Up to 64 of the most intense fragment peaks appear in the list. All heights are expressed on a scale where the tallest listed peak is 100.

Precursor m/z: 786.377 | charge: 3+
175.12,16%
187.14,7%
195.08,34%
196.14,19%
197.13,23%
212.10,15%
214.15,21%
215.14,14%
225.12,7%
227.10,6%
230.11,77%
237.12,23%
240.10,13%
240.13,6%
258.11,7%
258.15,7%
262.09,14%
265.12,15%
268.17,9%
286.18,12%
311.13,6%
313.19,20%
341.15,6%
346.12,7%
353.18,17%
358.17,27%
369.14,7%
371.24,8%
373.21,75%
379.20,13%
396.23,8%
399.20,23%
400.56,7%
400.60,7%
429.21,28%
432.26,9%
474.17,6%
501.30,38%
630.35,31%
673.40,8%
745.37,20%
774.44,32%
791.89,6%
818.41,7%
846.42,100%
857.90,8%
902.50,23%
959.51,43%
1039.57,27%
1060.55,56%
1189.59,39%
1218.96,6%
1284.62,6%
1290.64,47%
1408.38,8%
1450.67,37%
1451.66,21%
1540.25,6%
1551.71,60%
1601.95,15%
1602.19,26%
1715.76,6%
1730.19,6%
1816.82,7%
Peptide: TQQAITYTC[+57.0215]TETITDEKPEK
ID confidence: 99%
Chemical formula: C99H161N25O39S
Calculated mass: 2356.1104 Da
Cleavages seen: 15 of 19
Source protein: Dolichyl-diphosphooligosaccharide--protein glycosyltransferase subunit 2 (G4LWX4)
Observed mass: 2356.109 Da
Explained peaks:
* 187.14 = int IT-CO
* 197.13 = int IT-H2O
* 212.10 = b2-H2O+
* 215.14 = int IT
* 227.10 = int PE
* 230.11 = b2+
* 237.12 = int TY-CO
* 258.15 = y2-H2O+
* 262.09 = int TC[+57.0215]
* 265.12 = int TY
* 268.17 = int AIT-H2O
* 286.18 = int AIT
* 313.19 = int QAI
* 341.15 = b3-NH3+
* 346.12 = int TDE
* 358.17 = b3+
* 373.21 = y3+
* 429.21 = b4+
* 501.30 = y4+
* 630.35 = y5+
* 745.37 = y6+
* 846.42 = y7+
* 857.90 = y14++
* 959.51 = y8+
* 1060.55 = y9+
* 1189.59 = y10+
* 1290.64 = y11+
* 1450.67 = y12+
* 1551.71 = y13+

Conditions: Species of origin: Schistosoma mansoni. Digest: trypsin.